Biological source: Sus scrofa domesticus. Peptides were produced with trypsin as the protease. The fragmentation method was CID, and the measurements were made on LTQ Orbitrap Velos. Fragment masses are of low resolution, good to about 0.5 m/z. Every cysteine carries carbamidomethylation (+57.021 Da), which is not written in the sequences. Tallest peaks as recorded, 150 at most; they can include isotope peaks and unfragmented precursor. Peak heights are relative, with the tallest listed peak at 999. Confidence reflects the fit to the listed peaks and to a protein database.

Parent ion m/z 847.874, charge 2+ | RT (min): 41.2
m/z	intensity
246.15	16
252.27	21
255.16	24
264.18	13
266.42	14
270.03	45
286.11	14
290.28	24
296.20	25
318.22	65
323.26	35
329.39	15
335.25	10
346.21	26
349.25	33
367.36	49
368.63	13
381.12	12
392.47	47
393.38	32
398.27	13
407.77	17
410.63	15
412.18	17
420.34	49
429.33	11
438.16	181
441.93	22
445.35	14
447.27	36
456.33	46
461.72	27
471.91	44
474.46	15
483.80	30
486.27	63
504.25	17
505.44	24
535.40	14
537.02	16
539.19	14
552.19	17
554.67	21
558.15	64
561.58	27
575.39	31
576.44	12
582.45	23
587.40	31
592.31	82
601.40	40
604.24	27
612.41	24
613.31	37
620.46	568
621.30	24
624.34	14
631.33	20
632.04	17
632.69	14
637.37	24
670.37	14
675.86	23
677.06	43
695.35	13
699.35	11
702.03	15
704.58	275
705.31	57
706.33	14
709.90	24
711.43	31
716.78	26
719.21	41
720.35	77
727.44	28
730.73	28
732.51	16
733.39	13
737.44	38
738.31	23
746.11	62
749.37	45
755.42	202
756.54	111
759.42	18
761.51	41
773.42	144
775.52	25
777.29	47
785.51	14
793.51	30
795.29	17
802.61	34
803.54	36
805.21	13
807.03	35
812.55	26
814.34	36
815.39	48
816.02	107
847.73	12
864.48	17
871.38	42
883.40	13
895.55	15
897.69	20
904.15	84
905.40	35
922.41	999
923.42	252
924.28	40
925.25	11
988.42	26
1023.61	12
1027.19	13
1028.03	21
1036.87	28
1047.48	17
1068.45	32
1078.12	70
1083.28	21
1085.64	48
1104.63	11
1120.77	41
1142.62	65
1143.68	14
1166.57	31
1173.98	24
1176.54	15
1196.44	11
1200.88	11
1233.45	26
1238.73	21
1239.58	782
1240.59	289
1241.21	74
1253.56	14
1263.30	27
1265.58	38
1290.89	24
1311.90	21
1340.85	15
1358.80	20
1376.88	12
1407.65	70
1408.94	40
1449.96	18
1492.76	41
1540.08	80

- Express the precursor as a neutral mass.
  M = (m/z − 1.00728) × 2 = 1693.733 Da.

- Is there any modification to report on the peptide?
  No, none.

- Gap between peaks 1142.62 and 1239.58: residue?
  Taking the difference yields 96.96, in agreement with proline (P), residue mass 97.05.

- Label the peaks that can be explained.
  y3 +QYH	447.27
y4 +Q	575.39
y7 +PSY	922.41
y9 +GY	1142.62
y10 +P	1239.58
y10 2+	620.46
y12 +PA	1407.65
y12 2+	704.58
b5	456.33
b8 +PGY	773.42
y5-H2O	720.35
y7-NH3	905.40
y8-NH3	1068.45
b5-H2O	438.16
b7-H2O	592.31
b8-H2O	755.42
y4 M+1	576.44
b8-H2O M+1	756.54
y7 M+1	923.42
y9 M+1	1143.68
y10 M+1	1240.59

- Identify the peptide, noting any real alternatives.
  EGTPAPGYPSYQQYH
Match probability: 99%
Other candidates: none

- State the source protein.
  Mitochondrial import inner membrane translocase subunit TIM17 (TIMM17B, A0A4X1VJI6), residues 207 to 221.

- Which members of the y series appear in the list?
  y3, y4, y7, y9, y10 and y12.

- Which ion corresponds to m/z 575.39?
  mz=575.39; ion=y4; description=the last 4 residues (QQYH), charge 1+